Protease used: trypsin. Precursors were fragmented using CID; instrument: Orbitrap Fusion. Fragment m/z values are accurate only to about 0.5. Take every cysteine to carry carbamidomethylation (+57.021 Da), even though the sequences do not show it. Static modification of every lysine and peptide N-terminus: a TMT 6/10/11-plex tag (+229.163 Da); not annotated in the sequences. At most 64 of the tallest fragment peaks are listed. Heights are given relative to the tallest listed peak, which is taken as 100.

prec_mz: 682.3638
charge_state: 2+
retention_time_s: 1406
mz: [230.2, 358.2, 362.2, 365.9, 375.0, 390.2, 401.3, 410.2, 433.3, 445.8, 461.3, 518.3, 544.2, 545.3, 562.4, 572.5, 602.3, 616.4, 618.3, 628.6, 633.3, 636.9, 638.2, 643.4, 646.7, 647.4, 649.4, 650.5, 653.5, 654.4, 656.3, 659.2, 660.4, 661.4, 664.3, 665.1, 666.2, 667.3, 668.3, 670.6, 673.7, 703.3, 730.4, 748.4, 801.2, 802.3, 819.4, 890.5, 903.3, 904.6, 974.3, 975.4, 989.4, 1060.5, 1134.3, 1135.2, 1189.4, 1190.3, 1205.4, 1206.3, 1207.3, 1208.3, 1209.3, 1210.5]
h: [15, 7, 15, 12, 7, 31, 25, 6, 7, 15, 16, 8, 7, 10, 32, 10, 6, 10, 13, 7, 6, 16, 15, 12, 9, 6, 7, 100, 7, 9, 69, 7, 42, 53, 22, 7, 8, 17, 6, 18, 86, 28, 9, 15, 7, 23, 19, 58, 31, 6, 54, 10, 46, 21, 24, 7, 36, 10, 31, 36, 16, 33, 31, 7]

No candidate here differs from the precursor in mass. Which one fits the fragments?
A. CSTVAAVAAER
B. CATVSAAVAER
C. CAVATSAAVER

B

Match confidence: high, 99%
Ions assigned:
- y3, 375.0
- y5, 545.3
- y6, 616.4
- y7, 703.3
- y8, 802.3
- y9, 903.3
- y10, 974.3
- b1, 390.2
- b2, 461.3
- b3, 562.4
- b4, 661.4
- b5, 748.4
- b6, 819.4
- b7, 890.5
- b8, 989.4
- b9, 1060.5
- b10, 1189.4
- y3-NH3, 358.2
- b3-H2O, 544.2
- b4-H2O, 643.4
- b5-H2O, 730.4
- b6-H2O, 801.2
- a1, 362.2
- a2, 433.3
- a4, 633.3
- parent-H2O++, 673.7
- y10 M+1, 975.4
- b10 M+1, 1190.3